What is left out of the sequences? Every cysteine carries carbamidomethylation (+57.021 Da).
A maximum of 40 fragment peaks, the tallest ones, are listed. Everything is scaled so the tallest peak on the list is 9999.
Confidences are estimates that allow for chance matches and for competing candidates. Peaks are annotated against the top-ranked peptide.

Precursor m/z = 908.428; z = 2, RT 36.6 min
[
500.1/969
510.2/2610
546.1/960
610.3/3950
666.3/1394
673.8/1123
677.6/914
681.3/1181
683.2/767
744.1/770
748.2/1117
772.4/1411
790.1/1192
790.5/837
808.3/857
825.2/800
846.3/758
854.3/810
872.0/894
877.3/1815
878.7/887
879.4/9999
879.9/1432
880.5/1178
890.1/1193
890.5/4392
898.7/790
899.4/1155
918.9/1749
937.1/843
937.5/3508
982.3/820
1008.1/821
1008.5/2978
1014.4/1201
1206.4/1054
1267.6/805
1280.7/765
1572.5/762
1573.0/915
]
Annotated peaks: 610.3 (y6), 681.3 (y7), 808.3 (b9), 879.4 (y9), 899.4 (prec-H2O++), 937.5 (b10), 1008.5 (y10), 1206.4 (b13), 1267.6 (y13), 1572.5 (b17)
Proposed sequence: SSATDSSTAEPTAPAPTPK
Estimated confidence: highly likely
Mods: none | Intensity explained: 42% | Bond coverage: 6 of 18 | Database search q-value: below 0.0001 | Measured neutral mass: 1814.841 Da | Order not fixed by the main ion series: S1-S6, S7-A9, P11-T12, P14-T17, P18-K19

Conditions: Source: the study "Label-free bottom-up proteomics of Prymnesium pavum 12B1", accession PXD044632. In terms of species, the sample is from Prymnesium parvum. Sample conditions: strain: 12B1; material: lyophilized cell pellet; extract: tryptic peptides (urea/SDS lysate). The proteins were cleaved with trypsin. Setup: Orbitrap Fusion, CID. Expect fragment mass errors of up to 0.5 m/z.